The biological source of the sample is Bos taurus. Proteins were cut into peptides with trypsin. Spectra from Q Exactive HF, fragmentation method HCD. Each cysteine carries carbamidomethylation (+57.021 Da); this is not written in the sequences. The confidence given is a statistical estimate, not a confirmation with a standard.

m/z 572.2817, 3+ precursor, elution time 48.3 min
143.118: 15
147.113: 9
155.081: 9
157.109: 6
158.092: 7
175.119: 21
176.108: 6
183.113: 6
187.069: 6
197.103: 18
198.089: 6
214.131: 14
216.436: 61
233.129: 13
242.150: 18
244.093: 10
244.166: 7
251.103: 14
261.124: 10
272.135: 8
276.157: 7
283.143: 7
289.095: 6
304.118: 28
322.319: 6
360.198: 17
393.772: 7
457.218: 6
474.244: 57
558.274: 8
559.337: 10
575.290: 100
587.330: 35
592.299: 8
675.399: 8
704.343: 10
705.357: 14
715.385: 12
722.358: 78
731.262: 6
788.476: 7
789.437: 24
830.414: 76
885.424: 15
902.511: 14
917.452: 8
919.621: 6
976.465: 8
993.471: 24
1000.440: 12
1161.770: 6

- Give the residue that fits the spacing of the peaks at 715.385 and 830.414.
  The peaks are 115.029 apart, matching aspartate (D) with residue mass 115.027.

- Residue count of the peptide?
  It contains 14 residues.

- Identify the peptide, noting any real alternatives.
  GRPYLQDYFTNANR
Confidence: high, 99%

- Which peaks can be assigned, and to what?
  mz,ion
175.119,y1
360.198,y3
575.290,y5
722.358,y6
885.424,y7
1000.440,y8
214.131,b2
474.244,b4
587.330,b5
715.385,b6
830.414,b7
993.471,b8
157.109,y1-H2O
158.092,y1-NH3
272.135,y2-NH3
558.274,y5-NH3
704.343,y6-H2O
197.103,b2-NH3
457.218,b4-NH3
976.465,b8-NH3
559.337,a5
233.129,internal PY-CO
242.150,internal LQ
244.093,internal QD
261.124,internal PY

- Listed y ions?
  y1, y3, y5, y6, y7 and y8.

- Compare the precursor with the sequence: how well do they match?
  Error in ppm: +0.6 (calculated m/z 572.2814).